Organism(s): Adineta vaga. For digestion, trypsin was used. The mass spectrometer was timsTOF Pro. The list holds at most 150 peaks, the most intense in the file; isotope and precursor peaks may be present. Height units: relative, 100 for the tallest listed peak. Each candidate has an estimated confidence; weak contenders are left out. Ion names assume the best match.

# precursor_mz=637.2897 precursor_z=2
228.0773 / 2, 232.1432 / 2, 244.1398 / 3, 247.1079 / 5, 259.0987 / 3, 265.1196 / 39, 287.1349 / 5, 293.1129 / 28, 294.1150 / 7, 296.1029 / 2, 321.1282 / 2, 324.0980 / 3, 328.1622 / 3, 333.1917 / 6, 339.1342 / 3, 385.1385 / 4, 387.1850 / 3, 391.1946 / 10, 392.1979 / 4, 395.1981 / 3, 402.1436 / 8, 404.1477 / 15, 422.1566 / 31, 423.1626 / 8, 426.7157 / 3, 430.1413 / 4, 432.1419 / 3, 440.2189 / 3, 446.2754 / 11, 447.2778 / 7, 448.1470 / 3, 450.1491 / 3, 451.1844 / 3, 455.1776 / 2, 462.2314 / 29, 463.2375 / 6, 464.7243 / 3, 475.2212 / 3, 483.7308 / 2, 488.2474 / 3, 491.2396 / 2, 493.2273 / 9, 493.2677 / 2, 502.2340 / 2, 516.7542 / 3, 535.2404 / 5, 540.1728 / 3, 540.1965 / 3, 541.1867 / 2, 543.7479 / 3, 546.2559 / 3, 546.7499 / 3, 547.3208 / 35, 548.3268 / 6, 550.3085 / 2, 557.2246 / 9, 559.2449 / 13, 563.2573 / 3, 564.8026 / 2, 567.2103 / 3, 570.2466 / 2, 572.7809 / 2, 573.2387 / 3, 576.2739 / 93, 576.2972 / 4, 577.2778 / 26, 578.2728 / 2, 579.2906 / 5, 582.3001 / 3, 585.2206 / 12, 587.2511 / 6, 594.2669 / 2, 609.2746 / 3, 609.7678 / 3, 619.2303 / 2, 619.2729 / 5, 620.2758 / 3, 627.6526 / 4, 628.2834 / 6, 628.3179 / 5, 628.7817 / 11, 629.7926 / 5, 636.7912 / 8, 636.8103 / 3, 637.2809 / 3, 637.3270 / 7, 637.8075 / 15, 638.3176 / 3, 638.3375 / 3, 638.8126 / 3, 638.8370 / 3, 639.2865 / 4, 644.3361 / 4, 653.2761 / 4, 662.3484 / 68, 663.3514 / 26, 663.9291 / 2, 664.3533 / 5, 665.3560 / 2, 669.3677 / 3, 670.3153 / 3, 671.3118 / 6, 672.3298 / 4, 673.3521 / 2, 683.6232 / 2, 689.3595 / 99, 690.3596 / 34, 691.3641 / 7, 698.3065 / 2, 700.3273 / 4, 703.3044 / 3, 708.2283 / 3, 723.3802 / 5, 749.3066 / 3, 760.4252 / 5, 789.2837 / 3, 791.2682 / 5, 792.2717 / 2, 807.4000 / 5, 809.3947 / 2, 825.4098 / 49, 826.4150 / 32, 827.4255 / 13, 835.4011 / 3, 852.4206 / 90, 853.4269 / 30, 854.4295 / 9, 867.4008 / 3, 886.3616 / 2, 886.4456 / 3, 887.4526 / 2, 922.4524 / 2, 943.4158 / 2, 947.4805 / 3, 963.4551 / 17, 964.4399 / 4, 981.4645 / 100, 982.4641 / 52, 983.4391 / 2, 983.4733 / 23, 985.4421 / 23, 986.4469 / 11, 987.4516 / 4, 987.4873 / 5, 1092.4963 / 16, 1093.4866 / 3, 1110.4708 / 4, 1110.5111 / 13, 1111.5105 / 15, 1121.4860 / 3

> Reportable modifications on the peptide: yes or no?
No, none.

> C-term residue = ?
R (arginine).

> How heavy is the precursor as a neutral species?
From (m/z − 1.00728) × 2 we get 1272.565 Da.

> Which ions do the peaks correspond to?
391.1946 y(3), 462.2314 y(4), 576.2739 y(5), 689.3595 y(6), 852.4206 y(7), 426.7157 y(7)(2+), 981.4645 y(8), 491.2396 y(8)(2+), 1110.5111 y(9), 293.1129 b(2), 422.1566 b(3), 585.2206 b(4), 698.3065 b(5), 244.1398 y(2)-H2O, 559.2449 y(5)-NH3, 672.3298 y(6)-NH3, 835.4011 y(7)-NH3, 963.4551 y(8)-H2O, 964.4399 y(8)-NH3, 1092.4963 y(9)-H2O, 546.7499 y(9)-H2O(2+), 404.1477 b(3)-H2O, 567.2103 b(4)-H2O, 265.1196 a(2), 557.2246 a(4), 628.2834 p-H2O(2+), 628.7817 p-NH3(2+), 535.2404 internal EEYL, 294.1150 b(2)+i, 392.1979 y(3)+i, 423.1626 b(3)+i, 463.2375 y(4)+i, 577.2778 y(5)+i, 690.3596 y(6)+i, 691.3641 y(6)+2i, 853.4269 y(7)+i, 854.4295 y(7)+2i, 982.4641 y(8)+i, 983.4733 y(8)+2i, 1111.5105 y(9)+i

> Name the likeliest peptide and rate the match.
YEEYLNAESR
ID confidence: secure, 99%

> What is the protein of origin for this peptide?
Septin-type G domain-containing protein (EDS130_LOCUS16242, A0A814IXN7, Adineta ricciae), residues 385 to 394 (other genes whose proteins hold it: 17).